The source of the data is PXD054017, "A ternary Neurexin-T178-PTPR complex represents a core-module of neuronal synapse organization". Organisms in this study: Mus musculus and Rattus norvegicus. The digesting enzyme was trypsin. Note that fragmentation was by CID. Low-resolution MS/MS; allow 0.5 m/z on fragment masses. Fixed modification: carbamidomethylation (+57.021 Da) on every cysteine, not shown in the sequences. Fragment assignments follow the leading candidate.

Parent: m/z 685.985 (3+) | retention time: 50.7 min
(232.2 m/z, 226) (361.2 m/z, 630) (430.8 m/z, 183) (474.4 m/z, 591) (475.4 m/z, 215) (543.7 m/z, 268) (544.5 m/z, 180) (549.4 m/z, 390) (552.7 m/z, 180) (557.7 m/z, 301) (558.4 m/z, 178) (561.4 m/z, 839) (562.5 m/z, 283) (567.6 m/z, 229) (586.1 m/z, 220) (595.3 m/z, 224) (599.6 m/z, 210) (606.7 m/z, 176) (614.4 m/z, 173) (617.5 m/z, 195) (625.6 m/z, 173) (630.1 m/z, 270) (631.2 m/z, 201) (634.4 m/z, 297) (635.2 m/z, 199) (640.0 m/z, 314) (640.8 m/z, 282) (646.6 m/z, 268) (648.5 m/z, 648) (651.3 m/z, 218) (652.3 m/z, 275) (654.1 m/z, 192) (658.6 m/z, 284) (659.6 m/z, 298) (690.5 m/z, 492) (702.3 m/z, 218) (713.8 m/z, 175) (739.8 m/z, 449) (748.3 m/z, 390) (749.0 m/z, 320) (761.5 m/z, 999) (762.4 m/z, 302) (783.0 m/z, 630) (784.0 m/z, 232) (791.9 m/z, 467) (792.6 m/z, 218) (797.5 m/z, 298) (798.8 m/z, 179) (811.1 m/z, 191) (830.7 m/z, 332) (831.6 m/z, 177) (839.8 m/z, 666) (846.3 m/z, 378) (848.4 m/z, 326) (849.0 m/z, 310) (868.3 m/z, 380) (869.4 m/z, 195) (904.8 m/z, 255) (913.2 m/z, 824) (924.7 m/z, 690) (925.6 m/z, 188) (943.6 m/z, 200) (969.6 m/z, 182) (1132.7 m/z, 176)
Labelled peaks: 232.2 -> y2, 361.2 -> y3, 474.4 -> y4, 475.4 -> y4 iso1, 561.4 -> y5, 562.5 -> y5 iso1, 634.4 -> b5, 648.5 -> b10^2+, 690.5 -> y6, 748.3 -> b12^2+, 761.5 -> y7, 762.4 -> y7 iso1, 783.0 -> b13-18^2+, 791.9 -> b13^2+, 797.5 -> b6, 848.4 -> b14^2+, 913.2 -> b15^2+, 924.7 -> y8, 925.6 -> y8 iso1, 969.6 -> b8, 1132.7 -> b9
Candidates:
  NKNYNYATYYAESLEGR - 99%
Formula: C91H130N24O31
Theoretical neutral mass: 2054.9334 Da
Explained intensity: 47%
Protein's organism: Rattus norvegicus